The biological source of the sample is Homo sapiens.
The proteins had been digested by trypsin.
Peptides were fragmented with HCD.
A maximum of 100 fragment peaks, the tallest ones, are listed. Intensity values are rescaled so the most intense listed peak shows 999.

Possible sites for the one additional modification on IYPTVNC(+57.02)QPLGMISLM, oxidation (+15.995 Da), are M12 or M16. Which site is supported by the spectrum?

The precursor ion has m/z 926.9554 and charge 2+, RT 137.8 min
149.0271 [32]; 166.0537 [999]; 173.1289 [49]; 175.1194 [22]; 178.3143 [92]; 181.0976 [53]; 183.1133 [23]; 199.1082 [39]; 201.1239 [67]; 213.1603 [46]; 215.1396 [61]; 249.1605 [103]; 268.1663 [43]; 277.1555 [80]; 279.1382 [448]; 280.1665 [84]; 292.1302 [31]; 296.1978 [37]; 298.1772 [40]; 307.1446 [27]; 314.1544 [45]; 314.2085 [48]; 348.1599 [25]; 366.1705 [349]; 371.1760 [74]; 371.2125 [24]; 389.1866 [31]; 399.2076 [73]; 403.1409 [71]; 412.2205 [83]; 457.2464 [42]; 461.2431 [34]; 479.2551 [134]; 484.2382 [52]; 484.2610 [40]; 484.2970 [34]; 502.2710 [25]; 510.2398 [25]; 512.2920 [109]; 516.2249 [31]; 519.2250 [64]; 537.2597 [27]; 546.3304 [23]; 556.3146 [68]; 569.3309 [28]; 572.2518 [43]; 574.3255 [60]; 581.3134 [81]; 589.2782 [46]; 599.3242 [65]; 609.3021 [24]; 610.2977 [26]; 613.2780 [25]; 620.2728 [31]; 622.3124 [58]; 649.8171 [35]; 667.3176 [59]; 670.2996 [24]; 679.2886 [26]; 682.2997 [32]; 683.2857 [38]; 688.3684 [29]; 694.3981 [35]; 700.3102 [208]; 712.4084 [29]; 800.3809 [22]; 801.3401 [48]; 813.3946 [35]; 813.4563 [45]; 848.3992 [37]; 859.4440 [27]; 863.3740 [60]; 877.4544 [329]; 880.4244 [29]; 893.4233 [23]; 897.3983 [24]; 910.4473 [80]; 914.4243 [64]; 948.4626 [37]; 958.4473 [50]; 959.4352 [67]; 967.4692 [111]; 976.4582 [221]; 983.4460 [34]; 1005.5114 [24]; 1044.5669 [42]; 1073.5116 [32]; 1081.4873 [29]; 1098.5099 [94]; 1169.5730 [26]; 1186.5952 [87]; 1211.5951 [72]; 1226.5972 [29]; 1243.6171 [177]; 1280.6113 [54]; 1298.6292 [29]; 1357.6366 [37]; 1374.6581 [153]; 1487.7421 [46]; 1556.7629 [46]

With the modification at M16, the peptide reads IYPTVNC(+57.02)QPLGMISLM(+15.99). Ion evidence (y(1) at 166.0537, y(2) at 279.1382 and y(3) at 366.1705) fits M16, not M12.

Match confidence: 99%
Assigned peaks:
166.0537,y(1)
173.1289,internal TV-CO
181.0976,internal PT-H2O
183.1133,internal TV-H2O
199.1082,internal PT
201.1239,internal TV
215.1396,y(2)-CH4SO
249.1605,a(2)
268.1663,internal PLG
277.1555,b(2)
279.1382,y(2)
280.1665,internal PTV-H2O
296.1978,internal ISL-H2O
298.1772,internal PTV
314.2085,internal ISL
348.1599,y(3)-H2O
366.1705,y(3)
389.1866,internal GMIS
399.2076,internal PLGM
403.1409,internal NC(+57.02)Q
412.2205,internal PTVN
457.2464,b(4)-H2O
461.2431,y(4)-H2O
479.2551,y(4)
512.2920,internal PLGMI
546.3304,a(5)
556.3146,b(5)-H2O
572.2518,internal PTVNC(+57.02)
574.3255,b(5)
599.3242,internal PLGMIS
610.2977,y(5)
667.3176,y(6)
688.3684,b(6)
700.3102,internal PTVNC(+57.02)Q
813.4563,y(8)-CH4SO
848.3992,b(7)
859.4440,y(8)-H2O
877.4544,y(8)
948.4626,a(8)
958.4473,b(8)-H2O
959.4352,b(8)-NH3
976.4582,b(8)
1005.5114,y(9)
1073.5116,b(9)
1169.5730,b(10)-NH3
1186.5952,b(10)
1226.5972,b(11)-NH3
1243.6171,b(11)
1357.6366,b(12)-NH3
1374.6581,b(12)
1487.7421,b(13)
1556.7629,b(14)-H2O